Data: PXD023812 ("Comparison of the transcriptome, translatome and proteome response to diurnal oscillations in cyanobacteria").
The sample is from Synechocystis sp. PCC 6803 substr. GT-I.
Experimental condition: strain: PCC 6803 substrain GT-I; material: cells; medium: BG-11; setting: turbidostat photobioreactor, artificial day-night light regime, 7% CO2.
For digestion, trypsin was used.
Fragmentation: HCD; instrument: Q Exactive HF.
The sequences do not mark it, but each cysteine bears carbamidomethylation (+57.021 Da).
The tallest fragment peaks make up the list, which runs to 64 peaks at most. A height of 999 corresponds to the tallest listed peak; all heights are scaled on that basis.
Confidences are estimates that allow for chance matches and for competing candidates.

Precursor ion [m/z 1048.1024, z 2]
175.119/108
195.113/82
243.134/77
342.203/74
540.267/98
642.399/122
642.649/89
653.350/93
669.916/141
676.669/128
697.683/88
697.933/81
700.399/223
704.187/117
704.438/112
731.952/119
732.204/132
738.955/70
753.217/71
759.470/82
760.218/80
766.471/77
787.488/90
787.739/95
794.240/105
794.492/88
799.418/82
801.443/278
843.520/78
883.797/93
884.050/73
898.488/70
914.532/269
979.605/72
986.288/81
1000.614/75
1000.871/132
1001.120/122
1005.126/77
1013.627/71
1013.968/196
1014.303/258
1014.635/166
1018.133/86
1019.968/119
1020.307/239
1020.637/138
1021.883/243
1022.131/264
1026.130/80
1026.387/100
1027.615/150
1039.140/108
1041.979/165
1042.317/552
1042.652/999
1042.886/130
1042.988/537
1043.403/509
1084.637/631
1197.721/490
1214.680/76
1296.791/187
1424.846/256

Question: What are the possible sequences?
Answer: ELVESIQVLGLITPLTVDR, 99%

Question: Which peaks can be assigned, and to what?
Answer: 175.119 y_1, 243.134 b_2, 342.203 b_3, 540.267 b_5-H2O, 653.350 b_6-H2O, 700.399 y_6, 799.418 b_7, 801.443 y_7, 898.488 b_8, 914.532 y_8, 1027.615 y_9, 1084.637 y_10, 1197.721 y_11, 1296.791 y_12, 1424.846 y_13

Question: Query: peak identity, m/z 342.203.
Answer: For m/z 342.203, the assignment is b_3: the first 3 residues (ELV), charge 1+.

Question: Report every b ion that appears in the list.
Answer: b2, b3, b7 and b8.